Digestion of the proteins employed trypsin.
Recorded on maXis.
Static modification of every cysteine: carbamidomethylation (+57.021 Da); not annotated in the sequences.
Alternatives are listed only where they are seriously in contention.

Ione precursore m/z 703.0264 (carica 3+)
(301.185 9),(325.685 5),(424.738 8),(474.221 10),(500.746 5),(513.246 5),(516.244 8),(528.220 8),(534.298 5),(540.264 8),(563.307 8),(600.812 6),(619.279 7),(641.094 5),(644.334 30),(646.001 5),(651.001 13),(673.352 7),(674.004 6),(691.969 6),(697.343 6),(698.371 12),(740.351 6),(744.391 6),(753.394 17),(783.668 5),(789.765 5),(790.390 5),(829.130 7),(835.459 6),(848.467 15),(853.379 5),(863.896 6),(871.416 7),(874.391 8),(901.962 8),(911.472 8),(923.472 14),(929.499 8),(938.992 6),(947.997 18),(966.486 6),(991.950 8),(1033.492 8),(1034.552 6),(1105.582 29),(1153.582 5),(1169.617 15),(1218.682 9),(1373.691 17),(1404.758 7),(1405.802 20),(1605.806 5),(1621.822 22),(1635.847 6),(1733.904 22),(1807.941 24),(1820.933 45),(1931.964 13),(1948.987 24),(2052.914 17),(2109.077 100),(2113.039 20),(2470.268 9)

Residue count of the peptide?
Its length is 18 residues.

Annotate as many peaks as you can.
301.185 = y3+; 848.467 = y7+; 424.738 = y7++; 1034.552 = y8+; 1105.582 = y9+; 1218.682 = y10+; 1404.758 = y11+; 753.394 = y12++; 1733.904 = y14+; 1820.933 = y15+; 1948.987 = y16+; 744.391 = y12-H2O++; 901.962 = y15-H2O++; 1931.964 = y16-NH3+; 966.486 = y16-NH3++; 697.343 = precursor-NH3+++; 516.244 = int(IN[Deamidated]TW)

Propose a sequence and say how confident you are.
ASQSIN[Deamidated]TWLAWYQQKPGK
Match confidence: highly likely
Competing matches: ASQ[Deamidated]SINTWLAWYQQKPGK [less likely]
The fragments leave the site open.

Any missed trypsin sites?
No, none.

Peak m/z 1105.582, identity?
The peak at m/z 1105.582 belongs to y9+, i.e. the last 9 residues (AWYQQKPGK), charge 1+.